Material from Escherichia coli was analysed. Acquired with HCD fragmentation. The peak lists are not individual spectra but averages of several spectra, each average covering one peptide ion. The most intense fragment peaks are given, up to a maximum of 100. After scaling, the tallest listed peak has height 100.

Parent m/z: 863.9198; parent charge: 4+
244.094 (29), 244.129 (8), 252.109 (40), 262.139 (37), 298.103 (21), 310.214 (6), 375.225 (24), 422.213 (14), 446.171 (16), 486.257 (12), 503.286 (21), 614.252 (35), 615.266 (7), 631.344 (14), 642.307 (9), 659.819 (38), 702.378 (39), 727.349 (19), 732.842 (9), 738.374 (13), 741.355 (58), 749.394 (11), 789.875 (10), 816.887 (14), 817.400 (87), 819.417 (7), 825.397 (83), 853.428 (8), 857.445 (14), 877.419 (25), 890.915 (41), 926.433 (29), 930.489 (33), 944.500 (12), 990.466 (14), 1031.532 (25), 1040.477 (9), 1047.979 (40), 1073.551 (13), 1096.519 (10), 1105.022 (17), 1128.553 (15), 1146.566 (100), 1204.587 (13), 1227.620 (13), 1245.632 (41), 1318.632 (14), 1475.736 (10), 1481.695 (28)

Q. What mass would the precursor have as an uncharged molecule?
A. It is 3451.650 Da, since (m/z − 1.00728) × 4 gives that value.

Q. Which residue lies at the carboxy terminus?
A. Lysine, symbol K.

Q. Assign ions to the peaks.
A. {"y2 +DK": 262.139, "y3 +I": 375.225, "y4 +Q": 503.286, "y5 +Q": 631.344, "y6 +A": 702.378, "y7 +D": 817.400, "y8 +L": 930.489, "y9 +T": 1031.532, "y10 +D": 1146.566, "y11 +V": 1245.632, "b2 +NH": 252.109, "b4 +GL": 422.213, "b8": 877.419, "b10 +PV": 1073.551, "b11 +M": 1204.587, "b12 +N": 1318.632, "b12^2": 659.819, "b13 +Y": 1481.695, "b13^2": 741.355, "b14^2 +P": 789.875, "b15^2 +A": 825.397, "b16^2 +M": 890.915, "b17^2 +A": 926.433, "b18^2 +Q": 990.466, "b19^2 +D": 1047.979, "y2-H2O": 244.129, "y4-NH3": 486.257, "y10-H2O": 1128.553, "y11-H2O": 1227.620, "b13-NH3^2": 732.842, "b15-NH3^2": 816.887, "QD internal": 244.094, "MAQD internal": 446.171, "PAMAQD internal": 614.252}

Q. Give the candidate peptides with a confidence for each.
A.
1. NHGLSPRDPVMNYPAMAQDLVDTLDAQQIDK - 0.99

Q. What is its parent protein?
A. Esterase YbfF (ybfF, P75736), residues 52 to 82.

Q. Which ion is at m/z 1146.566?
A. The ion y10 gives the peak at m/z 1146.566; it corresponds to the last 10 residues (DTLDAQQIDK), charge 1+.

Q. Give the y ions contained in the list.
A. y2, y3, y4, y5, y6, y7, y8, y9, y10 and y11.